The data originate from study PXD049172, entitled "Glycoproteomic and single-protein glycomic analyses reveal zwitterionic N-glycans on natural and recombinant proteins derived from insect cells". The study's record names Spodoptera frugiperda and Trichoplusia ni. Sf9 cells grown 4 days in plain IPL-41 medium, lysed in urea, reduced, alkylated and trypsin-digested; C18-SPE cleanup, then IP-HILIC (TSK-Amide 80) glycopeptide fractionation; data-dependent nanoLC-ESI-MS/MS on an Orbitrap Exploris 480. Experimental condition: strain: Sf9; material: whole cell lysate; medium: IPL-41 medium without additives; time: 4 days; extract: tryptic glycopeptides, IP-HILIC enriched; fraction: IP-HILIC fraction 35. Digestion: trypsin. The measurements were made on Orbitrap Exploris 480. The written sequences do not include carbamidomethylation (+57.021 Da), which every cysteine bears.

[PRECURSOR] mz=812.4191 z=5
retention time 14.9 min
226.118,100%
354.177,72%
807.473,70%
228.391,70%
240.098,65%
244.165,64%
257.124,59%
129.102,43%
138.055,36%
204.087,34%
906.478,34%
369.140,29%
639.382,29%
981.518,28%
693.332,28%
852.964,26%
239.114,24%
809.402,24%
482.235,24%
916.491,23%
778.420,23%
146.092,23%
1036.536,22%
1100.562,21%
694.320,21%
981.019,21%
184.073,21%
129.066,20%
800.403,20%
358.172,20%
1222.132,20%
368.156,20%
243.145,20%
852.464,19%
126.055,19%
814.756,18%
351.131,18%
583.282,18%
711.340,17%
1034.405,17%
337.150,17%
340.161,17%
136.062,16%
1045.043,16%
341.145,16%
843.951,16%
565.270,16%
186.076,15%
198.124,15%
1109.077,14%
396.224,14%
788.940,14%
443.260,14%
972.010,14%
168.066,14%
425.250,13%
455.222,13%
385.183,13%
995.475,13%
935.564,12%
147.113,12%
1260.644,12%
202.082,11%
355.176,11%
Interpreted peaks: y1 (147.113), y2 (244.165), y4 (443.260), y6 (639.382), y8 (807.473), y9 (935.564), y15++ (852.464), y16++ (916.491), y17++ (981.019), y18++ (1045.043), y19++ (1109.077), y21+++ (814.756), b2 (257.124), b3 (358.172), b4 (455.222), b5 (583.282), b6 (711.340), y1-H2O (129.102), y4-H2O (425.250), y15-NH3++ (843.951), y18-NH3++ (1036.536), y19-NH3++ (1100.562), b2-H2O (239.114), b2-NH3 (240.098), b3-H2O (340.161), b3-NH3 (341.145), b5-H2O (565.270), b6-H2O (693.332), b6-NH3 (694.320), b14-NH3++ (800.403), internal PQ-CO (198.124), internal PQ (226.118), internal PQQ (354.177), internal QQQ (385.183), internal PVAQ (396.224), internal QQPQ (482.235), y15++ 13C (852.964), y17++ 13C (981.518)
Putative peptide: QQTPQQPQAKPQQQPQQQQ(+0.98)QQQQQQQKPAPVAQPK (doubtful, 30%); or QQTPQQPQAKPQQQPQQQQQQQQQQQKPAPVAQPK selected as M+1 (doubtful, 20%); or QQTPQQPQAKPQQQPQQQ(+0.98)QQQQQQQQKPAPVAQPK (doubtful, 10%); or QQTPQQPQAKPQQQ(+0.98)PQQQQQQQQQQQKPAPVAQPK (doubtful, 5%); or something else (doubtful, 35%)
Neutral mass: 4057.059 Da